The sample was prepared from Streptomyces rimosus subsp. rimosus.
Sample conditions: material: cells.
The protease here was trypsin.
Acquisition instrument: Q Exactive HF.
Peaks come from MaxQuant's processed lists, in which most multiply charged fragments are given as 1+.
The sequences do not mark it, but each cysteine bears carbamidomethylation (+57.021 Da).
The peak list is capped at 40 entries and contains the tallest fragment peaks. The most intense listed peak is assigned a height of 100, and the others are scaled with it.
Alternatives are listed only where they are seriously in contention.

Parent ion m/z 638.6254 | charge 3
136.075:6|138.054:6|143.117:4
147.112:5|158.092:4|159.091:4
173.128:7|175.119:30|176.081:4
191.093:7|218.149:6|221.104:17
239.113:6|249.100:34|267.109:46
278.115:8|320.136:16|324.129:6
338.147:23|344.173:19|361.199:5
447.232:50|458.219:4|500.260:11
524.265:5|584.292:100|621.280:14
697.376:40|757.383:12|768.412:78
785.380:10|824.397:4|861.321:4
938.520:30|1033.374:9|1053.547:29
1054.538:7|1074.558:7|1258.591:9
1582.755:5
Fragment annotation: {"175.119": "y1 +R", "447.232": "y4 +GNT", "584.292": "y5 +H", "697.376": "y6 +L", "768.412": "y7 +A", "938.520": "y9 +GI", "1053.547": "y10 +N(deam)", "267.109": "b2 +EH", "338.147": "b3 +A", "861.321": "b8", "1033.374": "b10 +N(deam)G", "158.092": "y1-NH3", "249.100": "b2-H2O", "320.136": "b3-H2O", "239.113": "a2"}
Candidates: {"EHAMGSTM(ox)N(deam)GIALHGNTR": "55%", "EHAM(ox)GSTMN(deam)GIALHGNTR": "40%"}
The doubt is over which residue is modified.